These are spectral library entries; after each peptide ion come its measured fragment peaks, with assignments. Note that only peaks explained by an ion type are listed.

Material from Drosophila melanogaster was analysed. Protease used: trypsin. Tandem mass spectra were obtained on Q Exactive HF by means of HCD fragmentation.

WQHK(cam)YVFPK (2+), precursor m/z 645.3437
(110.072,25) H immonium,
(120.081,19) F immonium,
(129.102,36) y1-H2O,
(130.086,13) y1-NH3,
(136.075,10) Y immonium,
(147.113,33) y1,
(159.091,43) W immonium,
(226.154,28) y2-H2O,
(244.165,100) y2,
(298.119,16) b2-NH3,
(315.141,8) b2,
(323.183,17) int HK(cam),
(391.234,17) y3,
(452.204,12) b3,
(488.271,16) y7 2+,
(543.788,9) y8-NH3 2+,
(585.311,9) int HK(cam)YV,
(636.822,7) parent-NH3 2+,
(637.315,10) b4,
(653.372,13) y5,
(783.359,6) b5-NH3,
(800.376,10) b5,
(838.484,15) y6,
(899.448,15) b6,
(975.540,20) y7,
(1046.504,10) b7
Probability correct: 90%